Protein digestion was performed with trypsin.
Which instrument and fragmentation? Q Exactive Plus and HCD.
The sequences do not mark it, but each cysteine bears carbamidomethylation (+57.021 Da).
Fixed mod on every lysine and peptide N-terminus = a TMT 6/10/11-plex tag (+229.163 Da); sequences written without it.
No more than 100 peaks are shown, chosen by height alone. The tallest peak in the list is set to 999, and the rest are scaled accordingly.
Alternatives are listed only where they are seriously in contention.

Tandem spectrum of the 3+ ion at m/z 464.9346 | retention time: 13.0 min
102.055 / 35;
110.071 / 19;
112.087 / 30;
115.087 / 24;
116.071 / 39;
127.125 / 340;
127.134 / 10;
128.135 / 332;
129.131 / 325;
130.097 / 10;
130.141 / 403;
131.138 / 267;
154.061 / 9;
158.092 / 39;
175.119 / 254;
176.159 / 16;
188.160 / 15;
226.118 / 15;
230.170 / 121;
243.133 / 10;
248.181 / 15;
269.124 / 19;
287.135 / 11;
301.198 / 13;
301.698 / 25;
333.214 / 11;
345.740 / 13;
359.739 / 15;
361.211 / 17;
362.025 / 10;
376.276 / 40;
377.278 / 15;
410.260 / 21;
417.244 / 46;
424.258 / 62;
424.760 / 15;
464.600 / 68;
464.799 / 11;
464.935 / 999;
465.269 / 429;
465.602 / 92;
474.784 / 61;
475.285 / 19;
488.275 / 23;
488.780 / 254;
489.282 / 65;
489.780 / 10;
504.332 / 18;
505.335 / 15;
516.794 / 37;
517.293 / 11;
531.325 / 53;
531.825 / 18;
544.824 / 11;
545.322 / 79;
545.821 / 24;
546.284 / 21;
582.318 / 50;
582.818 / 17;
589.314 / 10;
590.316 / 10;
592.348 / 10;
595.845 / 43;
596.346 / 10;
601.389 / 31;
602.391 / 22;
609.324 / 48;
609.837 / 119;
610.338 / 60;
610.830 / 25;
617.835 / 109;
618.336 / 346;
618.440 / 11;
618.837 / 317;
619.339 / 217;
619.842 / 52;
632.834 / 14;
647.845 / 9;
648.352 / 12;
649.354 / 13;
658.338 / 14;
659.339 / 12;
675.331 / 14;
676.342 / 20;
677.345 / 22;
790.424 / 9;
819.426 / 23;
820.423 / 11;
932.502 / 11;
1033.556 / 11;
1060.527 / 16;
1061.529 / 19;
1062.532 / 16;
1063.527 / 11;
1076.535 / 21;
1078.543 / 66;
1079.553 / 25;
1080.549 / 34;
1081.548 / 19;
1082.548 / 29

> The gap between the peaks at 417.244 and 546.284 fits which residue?
Spacing 129.040 -> glutamate (E), residue mass 129.043.

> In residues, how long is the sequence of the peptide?
It has 7 residues.

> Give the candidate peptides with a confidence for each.
MKEEIER
ID confidence: 0.99
Lower-ranked matches: none close

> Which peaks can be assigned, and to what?
imm E at 102.055 | imm R-NH3 at 112.087 | tag reporter at 127.125 | tag reporter at 127.134 | tag reporter at 128.135 | tag reporter at 129.131 | tag reporter at 130.141 | tag reporter at 131.138 | y1-NH3 at 158.092 | y1 at 175.119 | whole tag at 230.170 | y2-NH3 at 287.135 | a1 at 333.214 | b2++ at 359.739 | b1 at 361.211 | y3 at 417.244 | b3++ at 424.258 | b3++ isotope at 424.760 | precursor+++ at 464.935 | precursor+++ isotope at 465.269 | precursor+++ 2nd isotope at 465.602 | b4++ at 488.780 | b4++ isotope at 489.282 | b4++ 2nd isotope at 489.780 | y6++ at 516.794 | y6++ isotope at 517.293 | b5++ at 545.322 | b5++ isotope at 545.821 | y4 at 546.284 | b6++ at 609.837 | b6++ isotope at 610.338 | y5 at 675.331